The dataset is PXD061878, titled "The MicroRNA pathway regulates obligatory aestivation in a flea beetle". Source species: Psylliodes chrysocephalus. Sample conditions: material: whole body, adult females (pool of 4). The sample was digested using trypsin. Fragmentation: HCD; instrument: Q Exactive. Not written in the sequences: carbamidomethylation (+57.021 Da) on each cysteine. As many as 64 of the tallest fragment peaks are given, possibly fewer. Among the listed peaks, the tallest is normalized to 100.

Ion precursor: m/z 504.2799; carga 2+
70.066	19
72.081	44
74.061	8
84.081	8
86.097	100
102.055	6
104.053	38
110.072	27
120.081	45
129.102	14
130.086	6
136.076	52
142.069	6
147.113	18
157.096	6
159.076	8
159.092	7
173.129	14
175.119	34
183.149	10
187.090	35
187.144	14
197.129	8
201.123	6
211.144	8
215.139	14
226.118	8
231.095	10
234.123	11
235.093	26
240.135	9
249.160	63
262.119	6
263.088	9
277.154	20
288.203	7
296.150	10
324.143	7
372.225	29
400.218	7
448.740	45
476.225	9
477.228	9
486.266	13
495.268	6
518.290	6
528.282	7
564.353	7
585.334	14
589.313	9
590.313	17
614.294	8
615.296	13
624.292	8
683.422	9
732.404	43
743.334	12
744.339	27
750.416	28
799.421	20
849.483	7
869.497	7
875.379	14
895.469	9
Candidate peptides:
1) GTVGELYIR, good, 90%
2) GTVGELYLR, speculative, 10%
PTMs: none
Molecular formula: C45H74N12O14
Calculated mass: 1006.5447 Da
Error: +0.5 ppm
Share of listed intensity explained: 31%
Backbone bonds with an ion: 5 of 8
Precursor neutral mass: 1006.545 Da
Stretches of unproven order: G1-T2, G4-E5, L6-Y7
What each peak is, assuming the first: 72.08 is immonium V, 74.06 is immonium T, 86.10 is immonium L/I, 102.06 is immonium E, 136.08 is immonium Y, 159.08 is b2, 175.12 is y1, 240.14 is b3-H2O, 288.20 is y2, 564.35 is y4, 732.40 is y6-H2O, 750.42 is y6, 849.48 is y7
Further peaks fit a co-eluting peptide: LYFVNPQK/2 at m/z 504.78, with 147.11 is y1, 277.15 is b2, 372.23 is y3, 486.27 is y4, 585.33 is y5, 895.47 is y7